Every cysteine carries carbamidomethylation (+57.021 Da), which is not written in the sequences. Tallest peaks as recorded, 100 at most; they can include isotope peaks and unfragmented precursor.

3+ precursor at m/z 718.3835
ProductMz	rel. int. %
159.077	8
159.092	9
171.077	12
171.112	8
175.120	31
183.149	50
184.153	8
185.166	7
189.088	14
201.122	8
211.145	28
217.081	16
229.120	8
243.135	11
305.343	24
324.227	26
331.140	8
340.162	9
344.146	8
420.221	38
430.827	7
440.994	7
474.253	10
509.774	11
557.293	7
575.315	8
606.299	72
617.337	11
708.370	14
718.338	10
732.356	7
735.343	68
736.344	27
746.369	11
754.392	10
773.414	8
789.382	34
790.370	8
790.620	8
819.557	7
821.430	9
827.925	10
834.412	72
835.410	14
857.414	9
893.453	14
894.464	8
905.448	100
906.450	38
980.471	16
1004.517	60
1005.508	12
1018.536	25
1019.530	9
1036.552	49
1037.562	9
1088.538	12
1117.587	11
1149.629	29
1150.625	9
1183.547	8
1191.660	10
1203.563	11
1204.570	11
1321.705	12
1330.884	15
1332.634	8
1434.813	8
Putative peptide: NPQPLTGLGSALVAVEWGSTR
Certainty: confident, 99%
PTMs: none; Formula: C95H153N27O30; Theoretical neutral mass: 2152.1277 Da; Mass error: +0.5 ppm; Share of listed intensity explained: 65%; Observed mass: 2152.129 Da; Residues the ladder does not order: N1-Q3, P4-G7, L8-A11, G18-T20
Marked peaks: [(159.08, "internal-TG"), (159.09, "Imm-W"), (171.08, "internal-ST-H2O"), (171.11, "internal-GL"), (175.12, "y1"), (183.15, "internal-PL-CO"), (184.15, "internal-PL-CO iso1"), (189.09, "internal-ST"), (201.12, "internal-VE-CO"), (211.15, "internal-PL"), (229.12, "internal-VE"), (331.14, "internal-WGS"), (340.16, "b3"), (420.22, "y4"), (606.30, "y5"), (708.37, "b7"), (735.34, "y6"), (736.34, "y6 iso1"), (834.41, "y7"), (835.41, "y7 iso1"), (905.45, "y8"), (906.45, "y8 iso1"), (1004.52, "y9"), (1018.54, "b11-H2O"), (1036.55, "b11"), (1037.56, "b11 iso1"), (1149.63, "b12"), (1150.63, "b12 iso1")]

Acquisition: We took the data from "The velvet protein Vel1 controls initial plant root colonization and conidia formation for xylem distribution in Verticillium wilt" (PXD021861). Sampled organism(s): Verticillium dahliae JR2. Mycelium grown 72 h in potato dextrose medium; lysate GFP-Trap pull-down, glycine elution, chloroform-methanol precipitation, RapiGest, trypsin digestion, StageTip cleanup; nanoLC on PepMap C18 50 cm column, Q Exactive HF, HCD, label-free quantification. Sample conditions: strain: JR2; material: vegetative mycelium; medium: potato dextrose medium; time: 72 h growth; extract: GFP-Trap affinity pull-down eluate. Proteins were proteolysed with trypsin. The instrument in this experiment was Q Exactive HF; ions were fragmented by HCD.